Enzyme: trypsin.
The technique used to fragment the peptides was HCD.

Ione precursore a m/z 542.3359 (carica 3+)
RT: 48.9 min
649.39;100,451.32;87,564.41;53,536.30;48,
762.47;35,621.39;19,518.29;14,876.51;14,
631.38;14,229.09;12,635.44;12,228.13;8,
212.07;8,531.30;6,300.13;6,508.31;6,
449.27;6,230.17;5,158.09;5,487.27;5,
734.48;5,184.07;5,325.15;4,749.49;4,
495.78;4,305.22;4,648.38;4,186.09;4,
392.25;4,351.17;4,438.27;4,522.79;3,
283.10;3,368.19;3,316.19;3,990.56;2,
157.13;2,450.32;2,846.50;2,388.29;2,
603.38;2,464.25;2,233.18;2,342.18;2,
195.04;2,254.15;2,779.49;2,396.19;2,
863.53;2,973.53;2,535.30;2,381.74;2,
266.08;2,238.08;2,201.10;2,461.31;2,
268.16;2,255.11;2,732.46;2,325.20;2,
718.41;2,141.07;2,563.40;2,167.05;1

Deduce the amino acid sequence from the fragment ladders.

Precursor m/z = 542.3359, charge = 3+, neutral mass = 1623.986 Da.

y ions: C-terminus first, starting mass water plus a proton (19.018):
y1 451.32: +432.30 = K(+304.21)
y2 564.41: +113.09 = L/I
y3 635.44: +71.03 = A
y4 749.49: +114.05 = N
y5 863.53: +114.04 = N
Taking the last y ion from MH+ leaves 761.46 = an open gap

The b-ion series, read from the N-terminus, with a start of 1.007 (one proton):
b1 392.25: +391.24 = S with the terminal +304.21
b2 449.27: +57.02 = G
b3 536.30: +87.03 = S
b4 649.39: +113.09 = L/I
b5 762.47: +113.08 = L/I
b6 876.51: +114.04 = N
b7 990.56: +114.05 = N
Delta mass, final b ion to full peptide (MH+ minus water): 616.42 = an open gap

The spectrum is assigned to [TMTpro]-SGSLLNNAIK[TMTpro], calculated mass 1623.981 Da. The mass differences alone cannot distinguish L from I.

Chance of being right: 99%
Ions assigned: NA-CO internal 158.09, NA internal 186.09, NN-CO internal 201.10, LN internal 228.13, NN internal 229.09, NNA internal 300.13, cleaved tag 305.22, LNN internal 342.18, b1 392.25, b2 449.27, y1 451.32, a3 508.31, b3-H2O 518.29, b3 536.30, y2 564.41, a4 621.39, b4-H2O 631.38, y3 635.44, b4 649.39, y4-NH3 732.46, a5 734.48, y4 749.49, b5 762.47, y5-NH3 846.50, y5 863.53, b6 876.51, b7-NH3 973.53, b7 990.56